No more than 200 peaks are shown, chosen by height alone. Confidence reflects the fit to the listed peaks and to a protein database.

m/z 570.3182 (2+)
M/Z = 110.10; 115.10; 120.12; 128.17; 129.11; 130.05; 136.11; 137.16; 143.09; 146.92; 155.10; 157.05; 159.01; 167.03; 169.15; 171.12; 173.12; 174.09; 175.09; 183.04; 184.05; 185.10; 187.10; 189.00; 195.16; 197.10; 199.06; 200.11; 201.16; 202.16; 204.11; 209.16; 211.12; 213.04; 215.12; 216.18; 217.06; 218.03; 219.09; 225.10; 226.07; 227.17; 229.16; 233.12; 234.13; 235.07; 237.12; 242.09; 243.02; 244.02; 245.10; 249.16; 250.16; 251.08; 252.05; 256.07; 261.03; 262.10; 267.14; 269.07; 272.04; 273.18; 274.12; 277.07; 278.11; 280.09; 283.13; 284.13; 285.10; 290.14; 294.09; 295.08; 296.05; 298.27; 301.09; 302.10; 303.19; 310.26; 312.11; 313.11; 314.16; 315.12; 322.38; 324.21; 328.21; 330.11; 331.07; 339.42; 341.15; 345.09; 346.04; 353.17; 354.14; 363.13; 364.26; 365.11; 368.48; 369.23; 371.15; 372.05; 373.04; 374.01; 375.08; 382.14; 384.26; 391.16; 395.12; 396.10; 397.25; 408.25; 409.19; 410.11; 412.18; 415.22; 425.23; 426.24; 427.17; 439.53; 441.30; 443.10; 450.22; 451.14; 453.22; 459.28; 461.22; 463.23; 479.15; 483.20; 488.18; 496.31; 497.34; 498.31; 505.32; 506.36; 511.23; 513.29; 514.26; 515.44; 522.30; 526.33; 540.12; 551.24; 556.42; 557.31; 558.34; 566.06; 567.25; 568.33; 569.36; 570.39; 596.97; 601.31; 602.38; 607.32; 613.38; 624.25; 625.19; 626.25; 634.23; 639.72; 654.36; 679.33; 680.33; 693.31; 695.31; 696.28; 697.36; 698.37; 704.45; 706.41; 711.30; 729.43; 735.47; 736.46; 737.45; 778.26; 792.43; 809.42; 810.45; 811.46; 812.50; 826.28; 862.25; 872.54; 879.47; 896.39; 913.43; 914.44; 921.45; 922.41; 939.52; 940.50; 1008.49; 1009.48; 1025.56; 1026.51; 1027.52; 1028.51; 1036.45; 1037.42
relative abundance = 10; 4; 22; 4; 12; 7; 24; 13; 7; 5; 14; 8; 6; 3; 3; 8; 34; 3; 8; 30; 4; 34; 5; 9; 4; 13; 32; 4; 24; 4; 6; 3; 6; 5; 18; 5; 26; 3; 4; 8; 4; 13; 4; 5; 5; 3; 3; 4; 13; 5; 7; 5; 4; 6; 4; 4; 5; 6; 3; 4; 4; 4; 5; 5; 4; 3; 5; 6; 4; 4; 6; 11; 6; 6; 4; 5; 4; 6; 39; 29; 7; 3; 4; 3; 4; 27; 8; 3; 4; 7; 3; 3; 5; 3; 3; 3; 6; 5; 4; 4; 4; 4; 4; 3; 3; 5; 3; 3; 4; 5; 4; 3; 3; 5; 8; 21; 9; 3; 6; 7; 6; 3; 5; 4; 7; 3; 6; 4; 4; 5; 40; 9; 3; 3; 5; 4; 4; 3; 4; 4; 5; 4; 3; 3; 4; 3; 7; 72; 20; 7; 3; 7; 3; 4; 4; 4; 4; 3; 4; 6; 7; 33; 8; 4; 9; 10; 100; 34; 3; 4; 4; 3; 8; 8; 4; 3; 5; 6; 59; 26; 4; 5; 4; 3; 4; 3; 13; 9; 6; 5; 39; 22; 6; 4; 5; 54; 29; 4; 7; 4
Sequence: LSELEAALQR[Label:13C(6)15N(4)] [very high]
Calculated monoisotopic mass: 1138.6222 Da
Precursor error: -0.3 ppm
Cleavages seen: 7 of 9
Neutral mass: 1138.622 Da
Residues whose order the peaks leave open: E5-A6, L8-Q9
Marked peaks: 185.10 (y1), 426.24 (y3), 497.34 (y4), 697.36 (y6), 810.45 (y7), 939.52 (y8), 1026.51 (y9), 201.16 (b2), 330.11 (b3), 295.08 (y2-H2O), 183.04 (b2-H2O), 312.11 (b3-H2O), 425.23 (b4-H2O), 696.28 (b7-H2O), 809.42 (b8-H2O), 173.12 (a2), 302.10 (a3), 415.22 (a4), 427.17 (y3 13C), 498.31 (y4 13C), 698.37 (y6 13C), 811.46 (y7 13C), 940.50 (y8 13C), 1027.52 (y9 13C)

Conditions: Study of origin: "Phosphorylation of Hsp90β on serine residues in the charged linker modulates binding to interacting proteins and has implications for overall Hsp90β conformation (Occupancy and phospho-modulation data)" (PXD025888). Taxon: Homo sapiens. What were the spectra measured on? Orbitrap Fusion. Expect fragment mass errors of up to 0.5 m/z.